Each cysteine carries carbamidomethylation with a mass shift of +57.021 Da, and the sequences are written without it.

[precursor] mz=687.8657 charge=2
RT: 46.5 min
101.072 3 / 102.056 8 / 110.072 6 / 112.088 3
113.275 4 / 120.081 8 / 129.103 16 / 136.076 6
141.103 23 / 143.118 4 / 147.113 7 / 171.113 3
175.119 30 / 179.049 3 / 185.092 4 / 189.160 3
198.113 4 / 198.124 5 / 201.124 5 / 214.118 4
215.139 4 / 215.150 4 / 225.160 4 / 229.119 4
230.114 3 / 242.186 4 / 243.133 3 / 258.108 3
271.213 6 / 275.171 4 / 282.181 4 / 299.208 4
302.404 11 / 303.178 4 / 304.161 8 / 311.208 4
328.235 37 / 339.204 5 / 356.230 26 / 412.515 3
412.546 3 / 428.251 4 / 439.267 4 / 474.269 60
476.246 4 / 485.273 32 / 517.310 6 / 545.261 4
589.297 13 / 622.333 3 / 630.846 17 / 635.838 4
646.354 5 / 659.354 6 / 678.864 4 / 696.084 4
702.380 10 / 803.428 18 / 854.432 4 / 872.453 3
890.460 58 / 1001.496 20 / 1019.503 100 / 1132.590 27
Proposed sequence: K(+114.04)LESTLDGLER - 99%
Modified residues: a diglycine remnant of ubiquitin on K1
Chemical formula: C57H99N17O22
Precursor error: +1.3 ppm
Cleavages seen: 9 of 10
From protein: Nesprin-1 (SYNE1, Q8NF91)
Residues: 1316-1326
Precursor neutral mass: 1373.717 Da
Peak labels: 102.056 is immonium E, 112.088 is immonium R-NH3, 143.118 is internal-GL-CO, 171.113 is internal-GL, 175.119 is y1, 201.124 is internal-LD-CO, 215.139 is internal-TL, 215.150 is a1, 229.119 is internal-LD, 243.133 is internal-LE, 304.161 is y2, 328.235 is a2, 339.204 is b2-NH3, 356.230 is b2, 474.269 is y4, 485.273 is b3, 589.297 is y5, 678.864 is parent-H2O++, 702.380 is y6, 803.428 is y7, 872.453 is y8-H2O, 890.460 is y8, 1001.496 is y9-H2O, 1019.503 is y9, 1132.590 is y10

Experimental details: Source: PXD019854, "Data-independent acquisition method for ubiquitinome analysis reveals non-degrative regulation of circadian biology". Taxon: Homo sapiens. Sample conditions: strain: U2OS; material: cells; treatment: MG132 (proteasome inhibitor); dose: 10 µM; time: 4 h; medium: DMEM with 10% fetal bovine serum; extract: diGly (K-ε-GG) antibody enrichment; fraction: pool P1. For digestion, trypsin was used. MS instrument: Q Exactive | fragmentation: HCD.